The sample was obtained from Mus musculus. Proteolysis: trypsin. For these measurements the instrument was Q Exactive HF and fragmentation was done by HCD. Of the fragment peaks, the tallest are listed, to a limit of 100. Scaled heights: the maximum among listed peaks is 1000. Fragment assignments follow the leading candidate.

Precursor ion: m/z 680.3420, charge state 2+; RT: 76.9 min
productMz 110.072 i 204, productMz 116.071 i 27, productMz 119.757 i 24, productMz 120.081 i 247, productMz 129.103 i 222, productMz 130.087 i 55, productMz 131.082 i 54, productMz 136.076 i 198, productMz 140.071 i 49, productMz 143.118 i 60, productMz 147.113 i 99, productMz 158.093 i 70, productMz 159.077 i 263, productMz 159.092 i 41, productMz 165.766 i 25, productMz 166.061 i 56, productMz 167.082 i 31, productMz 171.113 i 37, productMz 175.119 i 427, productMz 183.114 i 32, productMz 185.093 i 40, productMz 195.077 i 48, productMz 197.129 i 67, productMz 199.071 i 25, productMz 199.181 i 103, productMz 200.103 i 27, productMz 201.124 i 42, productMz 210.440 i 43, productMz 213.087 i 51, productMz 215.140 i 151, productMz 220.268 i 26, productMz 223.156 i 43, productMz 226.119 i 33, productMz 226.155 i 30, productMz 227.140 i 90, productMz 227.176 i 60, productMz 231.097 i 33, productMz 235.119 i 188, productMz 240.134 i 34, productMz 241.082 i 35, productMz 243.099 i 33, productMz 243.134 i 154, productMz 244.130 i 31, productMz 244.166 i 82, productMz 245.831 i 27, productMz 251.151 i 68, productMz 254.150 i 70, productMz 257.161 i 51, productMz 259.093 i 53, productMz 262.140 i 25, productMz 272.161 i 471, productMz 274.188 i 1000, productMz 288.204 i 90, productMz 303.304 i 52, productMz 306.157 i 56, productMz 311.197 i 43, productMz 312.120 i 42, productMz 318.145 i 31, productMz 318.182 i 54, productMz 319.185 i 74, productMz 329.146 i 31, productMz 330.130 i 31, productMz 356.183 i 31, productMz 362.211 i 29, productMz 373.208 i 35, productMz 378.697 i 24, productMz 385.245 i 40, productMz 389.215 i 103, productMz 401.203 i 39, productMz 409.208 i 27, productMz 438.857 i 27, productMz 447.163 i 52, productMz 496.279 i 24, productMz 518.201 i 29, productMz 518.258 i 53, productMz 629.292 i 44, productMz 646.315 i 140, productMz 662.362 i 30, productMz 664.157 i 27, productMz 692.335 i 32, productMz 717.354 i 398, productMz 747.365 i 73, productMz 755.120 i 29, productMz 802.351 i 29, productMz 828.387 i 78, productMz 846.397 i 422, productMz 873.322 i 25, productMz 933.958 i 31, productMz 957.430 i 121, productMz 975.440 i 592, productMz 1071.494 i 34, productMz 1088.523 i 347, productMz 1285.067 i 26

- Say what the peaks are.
  a2: 131.082
int. GL-CO: 143.118
y1-NH3: 158.093
b2: 159.077
int. GL: 171.113
y1: 175.119
int. LL-CO: 199.181
int. AQ: 200.103
int. LE-CO: 215.140
int. LL: 227.176
int. EE-CO: 231.097
int. EE-H2O: 241.082
int. LE: 243.134
a3: 244.166
b3-H2O: 254.150
y2-NH3: 257.161
int. EE: 259.093
b3: 272.161
y2: 274.188
int. EEA-H2O: 312.120
int. EAQ: 329.146
int. EEA: 330.130
b4: 385.245
y3: 389.215
b5-H2O: 496.279
y4: 518.258
y5-NH3: 629.292
y5: 646.315
y6: 717.354
y7-H2O: 828.387
y7: 846.397
y8-H2O: 957.430
y8: 975.440
y9-NH3: 1071.494
y9: 1088.523

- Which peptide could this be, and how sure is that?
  {"TGLLEEAQEDVR": "99%"}

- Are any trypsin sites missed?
  None present.

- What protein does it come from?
  Cilia- and flagella-associated protein 57 (Cfap57, Q9D180), residues 838 to 849.

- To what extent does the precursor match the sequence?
  Calculation gives m/z 680.3412, hence an error of +1.2 ppm.

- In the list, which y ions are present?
  y1, y2, y3, y4, y5, y6, y7, y8 and y9.